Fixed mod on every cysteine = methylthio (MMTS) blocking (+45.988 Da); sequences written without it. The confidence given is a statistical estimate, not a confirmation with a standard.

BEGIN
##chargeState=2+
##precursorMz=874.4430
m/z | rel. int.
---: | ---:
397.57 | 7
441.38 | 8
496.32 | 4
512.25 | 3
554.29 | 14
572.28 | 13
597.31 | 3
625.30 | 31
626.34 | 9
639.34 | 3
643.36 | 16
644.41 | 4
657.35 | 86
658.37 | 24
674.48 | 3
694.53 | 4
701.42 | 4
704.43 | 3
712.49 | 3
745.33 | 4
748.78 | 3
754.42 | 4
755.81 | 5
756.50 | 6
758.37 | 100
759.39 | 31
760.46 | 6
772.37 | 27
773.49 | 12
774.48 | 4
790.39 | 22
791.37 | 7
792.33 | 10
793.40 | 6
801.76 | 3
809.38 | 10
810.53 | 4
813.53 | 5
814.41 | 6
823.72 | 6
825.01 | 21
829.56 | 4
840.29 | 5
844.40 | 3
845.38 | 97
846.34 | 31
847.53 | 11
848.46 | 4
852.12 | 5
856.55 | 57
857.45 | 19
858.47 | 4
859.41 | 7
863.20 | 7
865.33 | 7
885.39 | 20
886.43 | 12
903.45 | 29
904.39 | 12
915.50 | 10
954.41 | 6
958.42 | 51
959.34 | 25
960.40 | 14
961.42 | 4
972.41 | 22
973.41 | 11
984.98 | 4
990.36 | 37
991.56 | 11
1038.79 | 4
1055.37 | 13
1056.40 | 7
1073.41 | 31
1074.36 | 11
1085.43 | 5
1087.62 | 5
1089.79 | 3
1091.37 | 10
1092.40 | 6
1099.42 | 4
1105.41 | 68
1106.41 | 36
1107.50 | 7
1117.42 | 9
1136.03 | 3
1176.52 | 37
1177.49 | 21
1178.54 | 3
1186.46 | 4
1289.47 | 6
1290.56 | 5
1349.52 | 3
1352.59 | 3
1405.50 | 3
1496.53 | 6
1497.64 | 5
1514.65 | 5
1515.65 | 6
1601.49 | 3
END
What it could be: {"ETLDLAFLSTPYYSK": "high"}
Molecular formula: C82H122N16O26; Calculated monoisotopic mass: 1746.8716 Da; Precursor mass error: -0.1 ppm; Backbone bonds with an ion: 7 of 14; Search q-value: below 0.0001; Neutral mass: 1746.871 Da; Order not fixed by the main ion series: E1-L5, P11-Y13, S14-K15
What each peak is:
- 554.29: b5-H2O
- 572.28: b5
- 625.30: b6-H2O
- 626.34: b6-H2O+i
- 639.34: y5-H2O
- 643.36: b6
- 644.41: b6+i
- 657.35: y5
- 658.37: y5+i
- 758.37: y6
- 759.39: y6+i
- 772.37: b7-H2O
- 773.49: b7-H2O+i
- 790.39: b7
- 791.37: b7+i
- 845.38: y7
- 846.34: y7+i
- 885.39: b8-H2O
- 886.43: b8-H2O+i
- 903.45: b8
- 904.39: b8+i
- 958.42: y8
- 959.34: y8+i
- 972.41: b9-H2O
- 973.41: b9-H2O+i
- 990.36: b9
- 1087.62: y9-H2O
- 1105.41: y9
- 1106.41: y9+i
- 1176.52: y10
- 1177.49: y10+i
- 1514.65: b13

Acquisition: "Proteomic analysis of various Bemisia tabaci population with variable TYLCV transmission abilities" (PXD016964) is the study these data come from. Source species: Bemisia tabaci. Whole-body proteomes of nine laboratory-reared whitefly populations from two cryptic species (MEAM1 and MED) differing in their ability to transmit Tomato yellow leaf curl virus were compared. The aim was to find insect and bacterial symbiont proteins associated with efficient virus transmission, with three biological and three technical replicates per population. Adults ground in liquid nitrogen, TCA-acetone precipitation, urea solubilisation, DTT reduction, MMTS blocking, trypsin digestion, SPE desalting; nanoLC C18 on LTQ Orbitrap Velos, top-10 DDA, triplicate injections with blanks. Experimental condition: material: whole adult insects; medium: cotton seedlings. Proteolysis was carried out with trypsin. Note that the instrument was LTQ Orbitrap Velos. Expect fragment mass errors of up to 0.5 m/z.